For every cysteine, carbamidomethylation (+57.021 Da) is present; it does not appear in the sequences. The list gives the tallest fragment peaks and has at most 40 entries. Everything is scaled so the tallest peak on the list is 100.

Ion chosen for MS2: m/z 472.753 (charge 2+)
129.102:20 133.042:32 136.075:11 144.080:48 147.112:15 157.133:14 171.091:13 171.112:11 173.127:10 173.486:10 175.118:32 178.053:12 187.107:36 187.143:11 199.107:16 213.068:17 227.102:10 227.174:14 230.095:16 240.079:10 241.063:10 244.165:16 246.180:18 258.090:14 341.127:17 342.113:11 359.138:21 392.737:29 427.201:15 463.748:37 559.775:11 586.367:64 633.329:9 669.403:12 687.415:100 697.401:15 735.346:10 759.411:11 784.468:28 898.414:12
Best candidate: CPTIGQIR, probability 95%
Modified residues: only the fixed ones | Elemental formula: C39H69N13O12S | Theoretical neutral mass: 943.4909 Da | Cleavages seen: 4 of 7 | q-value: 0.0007 | From protein: Cathepsin B (Ctsb, P10605) | Position in protein: 93-100 | Species: Mus musculus | Peptide ends: one end was not made by the enzyme
Ion assignments: [(133.042, "a1"), (171.112, "IG internal"), (175.118, "y1"), (199.107, "PT internal"), (230.095, "a2"), (240.079, "b2-18"), (258.090, "b2"), (341.127, "b3-18"), (359.138, "b3"), (392.737, "y7^2"), (463.748, "p-18^2"), (586.367, "y5"), (669.403, "y6-18"), (687.415, "y6"), (784.468, "y7")]

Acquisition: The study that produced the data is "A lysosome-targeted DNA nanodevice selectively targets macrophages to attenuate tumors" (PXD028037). Species of origin: Mus musculus. Proteins were subjected to digestion with trypsin. MS/MS on Orbitrap Fusion Lumos, fragmentation by HCD.